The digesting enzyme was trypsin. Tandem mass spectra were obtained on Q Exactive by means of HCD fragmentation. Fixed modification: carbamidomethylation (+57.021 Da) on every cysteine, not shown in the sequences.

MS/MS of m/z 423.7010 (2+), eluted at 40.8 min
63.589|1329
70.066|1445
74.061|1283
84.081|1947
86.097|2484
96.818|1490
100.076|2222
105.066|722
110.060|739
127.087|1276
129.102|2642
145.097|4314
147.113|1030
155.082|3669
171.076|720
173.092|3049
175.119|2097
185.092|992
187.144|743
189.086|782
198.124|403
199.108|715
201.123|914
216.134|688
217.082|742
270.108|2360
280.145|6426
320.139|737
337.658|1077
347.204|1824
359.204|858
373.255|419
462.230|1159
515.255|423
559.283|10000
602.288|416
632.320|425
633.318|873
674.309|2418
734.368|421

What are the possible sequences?
- ATDPDTAR | very high

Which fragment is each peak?
70.066 is imm P, 74.061 is imm T, 145.097 is a2+, 155.082 is b2-H2O+, 173.092 is b2+, 175.119 is y1+, 189.086 is int TD-CO, 217.082 is int TD, 270.108 is b3-H2O+, 280.145 is y5++, 337.658 is y6++, 347.204 is y3+, 462.230 is y4+, 559.283 is y5+, 674.309 is y6+

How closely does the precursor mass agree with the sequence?
The deviation from the calculated m/z of 423.7012 is -0.5 ppm.